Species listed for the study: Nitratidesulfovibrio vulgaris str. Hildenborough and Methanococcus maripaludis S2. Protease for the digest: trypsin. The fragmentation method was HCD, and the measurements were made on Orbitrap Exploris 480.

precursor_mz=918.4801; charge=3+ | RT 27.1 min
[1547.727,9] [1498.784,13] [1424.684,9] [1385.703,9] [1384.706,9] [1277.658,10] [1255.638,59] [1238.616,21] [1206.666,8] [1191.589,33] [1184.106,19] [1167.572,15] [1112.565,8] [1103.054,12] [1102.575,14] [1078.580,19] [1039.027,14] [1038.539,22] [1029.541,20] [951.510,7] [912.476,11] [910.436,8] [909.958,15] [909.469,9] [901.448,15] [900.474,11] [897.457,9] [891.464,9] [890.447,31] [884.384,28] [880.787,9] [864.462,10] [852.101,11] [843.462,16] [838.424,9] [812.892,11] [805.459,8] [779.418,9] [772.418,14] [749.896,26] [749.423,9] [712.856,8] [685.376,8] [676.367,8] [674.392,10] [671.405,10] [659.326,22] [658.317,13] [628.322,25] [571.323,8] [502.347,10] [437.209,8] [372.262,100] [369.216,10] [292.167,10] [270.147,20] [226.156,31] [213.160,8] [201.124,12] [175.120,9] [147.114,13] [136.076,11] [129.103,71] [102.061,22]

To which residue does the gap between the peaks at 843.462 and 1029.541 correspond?
Taking the difference yields 186.079, in agreement with tryptophan (W), residue mass 186.079.

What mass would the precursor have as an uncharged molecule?
Neutral mass = 3 × (m/z − 1.00728) = 2752.418 Da.

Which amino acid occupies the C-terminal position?
The residue is lysine (K).

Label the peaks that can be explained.
147.114 = y1 +K, 372.262 = y3 +PK, 843.462 = y8, 1029.541 = y9 +W, 1255.638 = y11 +PE, 628.322 = y11 2+, 838.424 = y14 2+ +KYE, 1102.575 = y19 2+, 1184.106 = y20 2+ +Y, 880.787 = y23 3+ +SSV, 201.124 = b2 +IS, 749.423 = b7, 1078.580 = b10 +DTI, 685.376 = b12 2+ +KY, 1498.784 = b13 +E, 749.896 = b13 2+, 1191.589 = b21 2+, 129.103 = y1-H2O, 1238.616 = y11-NH3, 270.147 = b3-H2O, 369.216 = b4-H2O, 676.367 = b12-H2O 2+, 912.476 = parent-H2O 3+, 226.156 = internal PK, 292.167 = internal YK, 136.076 = imm Y

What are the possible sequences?
ISSVYKADTIKYEPEWGDLADPKK - very high, 99%
Probable second peptide in the scan: LVEAWAESTAHAVEAPR [z=2] - 175.120 = y1, 213.160 = b2, 571.323 = y5, 779.418 = y7, 951.510 = y9, 1038.539 = y10